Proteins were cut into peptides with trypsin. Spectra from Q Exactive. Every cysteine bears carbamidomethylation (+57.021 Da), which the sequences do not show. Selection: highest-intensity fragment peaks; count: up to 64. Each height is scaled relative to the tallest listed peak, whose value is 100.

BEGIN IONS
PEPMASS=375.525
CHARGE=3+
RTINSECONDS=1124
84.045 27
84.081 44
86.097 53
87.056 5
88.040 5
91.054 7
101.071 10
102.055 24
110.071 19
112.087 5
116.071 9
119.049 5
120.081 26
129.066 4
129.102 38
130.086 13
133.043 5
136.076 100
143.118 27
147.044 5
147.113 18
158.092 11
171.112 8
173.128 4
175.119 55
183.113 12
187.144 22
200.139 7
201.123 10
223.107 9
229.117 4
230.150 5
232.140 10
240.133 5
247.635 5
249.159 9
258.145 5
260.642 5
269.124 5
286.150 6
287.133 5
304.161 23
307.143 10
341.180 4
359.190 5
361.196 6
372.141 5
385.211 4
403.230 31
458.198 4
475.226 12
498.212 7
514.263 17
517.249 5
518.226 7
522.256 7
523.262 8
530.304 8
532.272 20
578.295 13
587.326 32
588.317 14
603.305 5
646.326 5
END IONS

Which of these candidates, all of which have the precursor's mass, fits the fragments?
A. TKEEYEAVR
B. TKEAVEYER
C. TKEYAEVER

Option: C; peptide: TKEYAEVER. Matches (b and y ions) = 3 for A, 4 for B and 8 for C.

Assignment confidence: 0.99
Ion assignments: y1 at 175.119, y2 at 304.161, y3 at 403.230, y4 at 532.272, y5 at 603.305, b2 at 230.150, b3 at 359.190, b4 at 522.256, y1-NH3 at 158.092, y2-H2O at 286.150, y2-NH3 at 287.133, y4-H2O at 514.263, b3-H2O at 341.180, imm E-H2O at 84.045, imm K-NH3 at 84.081, imm E at 102.055, imm R-NH3 at 112.087, imm Y at 136.076